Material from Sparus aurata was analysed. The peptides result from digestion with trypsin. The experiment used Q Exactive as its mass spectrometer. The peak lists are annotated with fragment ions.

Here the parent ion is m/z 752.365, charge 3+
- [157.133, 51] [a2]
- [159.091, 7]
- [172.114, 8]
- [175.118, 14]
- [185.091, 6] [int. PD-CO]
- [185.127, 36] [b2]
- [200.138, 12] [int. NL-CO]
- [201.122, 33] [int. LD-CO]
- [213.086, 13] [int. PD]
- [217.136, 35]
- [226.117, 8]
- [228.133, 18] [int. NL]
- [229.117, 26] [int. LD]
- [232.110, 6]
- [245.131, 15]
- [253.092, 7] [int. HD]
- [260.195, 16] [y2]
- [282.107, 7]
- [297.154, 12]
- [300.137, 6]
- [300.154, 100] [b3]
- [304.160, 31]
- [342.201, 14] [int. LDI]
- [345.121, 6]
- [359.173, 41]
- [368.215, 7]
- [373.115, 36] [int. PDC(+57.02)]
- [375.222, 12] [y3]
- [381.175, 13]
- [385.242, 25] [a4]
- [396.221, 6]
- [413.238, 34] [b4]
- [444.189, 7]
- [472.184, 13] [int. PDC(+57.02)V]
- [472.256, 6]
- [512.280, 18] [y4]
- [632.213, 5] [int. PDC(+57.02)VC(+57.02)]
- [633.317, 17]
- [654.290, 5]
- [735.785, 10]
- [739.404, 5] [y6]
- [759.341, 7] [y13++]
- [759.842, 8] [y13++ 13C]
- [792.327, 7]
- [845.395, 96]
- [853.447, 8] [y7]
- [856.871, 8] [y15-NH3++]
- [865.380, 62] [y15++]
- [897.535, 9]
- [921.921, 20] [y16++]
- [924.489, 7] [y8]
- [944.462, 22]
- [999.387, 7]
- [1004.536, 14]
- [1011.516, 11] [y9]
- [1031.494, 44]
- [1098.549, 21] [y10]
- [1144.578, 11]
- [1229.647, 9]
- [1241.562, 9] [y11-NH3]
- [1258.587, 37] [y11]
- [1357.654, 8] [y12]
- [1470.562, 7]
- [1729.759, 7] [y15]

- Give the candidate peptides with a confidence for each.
  ALDILPDC(+57.02)VC(+57.02)SSANNLHDIK
Confidence: near certain
Probable second peptide in the scan: MINLSVPDTIDER, 2+, precursor 751.88. Ions: 175.12 is y1, 245.13 is b2, 304.16 is y2, 359.17 is b3, 472.26 is b4, 633.32 is y5, 845.40 is y7, 944.46 is y8, 1031.49 is y9, 1144.58 is y10